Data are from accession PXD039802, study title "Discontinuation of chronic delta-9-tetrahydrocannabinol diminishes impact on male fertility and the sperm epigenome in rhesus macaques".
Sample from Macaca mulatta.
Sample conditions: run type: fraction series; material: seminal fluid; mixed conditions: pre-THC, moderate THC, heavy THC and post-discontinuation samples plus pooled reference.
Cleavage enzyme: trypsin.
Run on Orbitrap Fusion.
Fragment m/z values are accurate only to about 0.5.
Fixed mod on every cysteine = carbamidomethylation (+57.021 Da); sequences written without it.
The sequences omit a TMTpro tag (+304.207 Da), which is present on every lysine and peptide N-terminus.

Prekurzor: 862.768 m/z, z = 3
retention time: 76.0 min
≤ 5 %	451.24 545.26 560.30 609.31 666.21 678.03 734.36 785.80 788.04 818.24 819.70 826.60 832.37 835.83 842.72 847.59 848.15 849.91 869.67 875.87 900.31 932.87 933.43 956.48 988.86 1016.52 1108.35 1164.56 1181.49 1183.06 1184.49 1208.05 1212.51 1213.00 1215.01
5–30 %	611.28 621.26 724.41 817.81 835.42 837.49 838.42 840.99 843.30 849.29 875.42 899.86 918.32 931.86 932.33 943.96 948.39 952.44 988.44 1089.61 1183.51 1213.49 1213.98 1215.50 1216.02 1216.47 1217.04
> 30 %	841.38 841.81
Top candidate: GCVLDVCM[Oxidation]GGGAHDILCK, confident, 99%
Share of listed intensity explained: 25%
Backbone bonds with an ion: 10 of 17
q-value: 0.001
Protein: VWFD domain-containing protein (F7GIC0)
Location: 773-790
Protein's organism: Macaca mulatta
Order not shown by the fragments: G1-V3, C7-A12
Annotated peaks: 451.24 (y1+), 611.28 (y2+), 621.26 (b3+), 724.41 (y3+), 734.36 (b4+), 817.81 (b13++), 837.49 (y4+), 838.42 (y4+ isotope), 849.29 (b5+), 875.42 (b14++), 931.86 (b15++), 948.39 (b6+), 952.44 (y5+), 988.44 (b16++), 1089.61 (y6+)